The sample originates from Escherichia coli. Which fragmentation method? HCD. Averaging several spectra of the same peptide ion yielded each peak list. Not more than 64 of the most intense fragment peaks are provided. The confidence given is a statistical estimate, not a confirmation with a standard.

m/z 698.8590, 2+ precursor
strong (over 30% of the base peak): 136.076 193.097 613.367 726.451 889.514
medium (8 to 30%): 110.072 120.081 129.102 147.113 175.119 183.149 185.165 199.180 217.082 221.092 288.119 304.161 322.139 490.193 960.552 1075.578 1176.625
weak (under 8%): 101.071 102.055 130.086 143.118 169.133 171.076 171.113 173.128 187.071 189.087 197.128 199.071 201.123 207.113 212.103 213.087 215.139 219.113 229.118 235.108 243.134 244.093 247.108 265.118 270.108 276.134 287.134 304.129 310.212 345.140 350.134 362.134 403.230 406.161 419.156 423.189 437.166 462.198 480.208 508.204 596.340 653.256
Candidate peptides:
- GYTDAYLPIVER - 99%
Mods: none | Monoisotopic mass: 1395.7034 Da | Intensity explained: 76% | Bond coverage: 9 of 11 | Order not shown by the fragments: G1-Y2, P8-I9
Assigned peaks: 102.055 (immonium E); 136.076 (immonium Y); 175.119 (y1); 187.071 (internal DA); 189.087 (internal TD-CO); 193.097 (a2); 199.071 (internal TD-H2O); 201.123 (internal VE-CO); 207.113 (internal AY-CO); 217.082 (internal TD); 221.092 (b2); 229.118 (internal VE); 235.108 (internal AY); 247.108 (internal YT-H2O); 265.118 (internal YT); 270.108 (internal TDA-H2O); 287.134 (y2-NH3); 288.119 (internal TDA); 304.129 (b3-H2O); 304.161 (y2); 310.212 (internal PIV); 322.139 (b3); 350.134 (internal DAY); 403.230 (y3); 419.156 (b4-H2O); 437.166 (b4); 480.208 (a5); 490.193 (b5-H2O); 508.204 (b5); 596.340 (y5-NH3); 613.367 (y5); 653.256 (b6-H2O); 726.451 (y6); 889.514 (y7); 960.552 (y8); 1075.578 (y9); 1176.625 (y10)